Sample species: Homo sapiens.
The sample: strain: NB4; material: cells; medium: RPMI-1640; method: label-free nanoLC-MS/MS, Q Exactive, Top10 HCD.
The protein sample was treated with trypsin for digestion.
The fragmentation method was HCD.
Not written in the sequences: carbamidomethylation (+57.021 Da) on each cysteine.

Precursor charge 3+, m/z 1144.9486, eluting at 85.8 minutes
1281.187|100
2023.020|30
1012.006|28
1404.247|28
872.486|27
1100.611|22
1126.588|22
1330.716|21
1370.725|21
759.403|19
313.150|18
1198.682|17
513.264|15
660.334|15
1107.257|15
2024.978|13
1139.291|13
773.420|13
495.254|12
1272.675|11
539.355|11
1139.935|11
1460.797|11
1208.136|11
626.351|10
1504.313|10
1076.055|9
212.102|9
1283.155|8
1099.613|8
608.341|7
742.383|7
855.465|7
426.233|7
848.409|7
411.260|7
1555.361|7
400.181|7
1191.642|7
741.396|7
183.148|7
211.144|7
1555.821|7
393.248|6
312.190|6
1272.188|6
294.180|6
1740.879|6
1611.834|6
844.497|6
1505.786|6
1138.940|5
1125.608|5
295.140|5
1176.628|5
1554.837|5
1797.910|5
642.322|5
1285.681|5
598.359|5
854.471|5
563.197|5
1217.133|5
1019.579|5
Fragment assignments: 1099.613 = y10, 1198.682 = y11, 1370.725 = y13, 1740.879 = y17, 1797.910 = y18, 2023.020 = y20, 1012.006 = y20^2, 1076.055 = y21^2, 1125.608 = y22^2, 1281.187 = y25^2, 1330.716 = y26^2, 1404.247 = y27^2, 1460.797 = y28^2, 1504.313 = y29^2, 1554.837 = y30^2, 1611.834 = y31^2, 1107.257 = y32^3, 211.144 = b2, 426.233 = b4, 513.264 = b5, 626.351 = b6, 773.420 = b7, 872.486 = b8, 1272.188 = y25-18^2, 1272.675 = y25-17^2, 495.254 = b5-18, 608.341 = b6-18, 854.471 = b8-18, 855.465 = b8-17, 183.148 = a2, 598.359 = a6, 844.497 = a8, 1138.940 = precursor-18^3, 1139.291 = precursor-17^3, 212.102 = internal PN, 294.180 = internal PLT-18, 295.140 = internal PNT-18, 312.190 = internal PLT, 313.150 = internal PNT, 400.181 = internal PNTS, 411.260 = internal VPLT, 539.355 = internal PLTVK, 660.334 = internal PNTSLF
Call: IPNTSLFVPLTVKPQGPSADGDVGAELTRPLDK
Probability: 0.90
Other contenders: none
PTMs: none
Theoretical neutral mass: 3431.8300 Da
Precursor mass error: -1.8 ppm
Explained intensity: 75%
Bonds covered: 16 of 32
Protein's organism: Homo sapiens
Order taken from the database: P9-T11, P14-Q15, P17-D20, G21-D22, G24-K33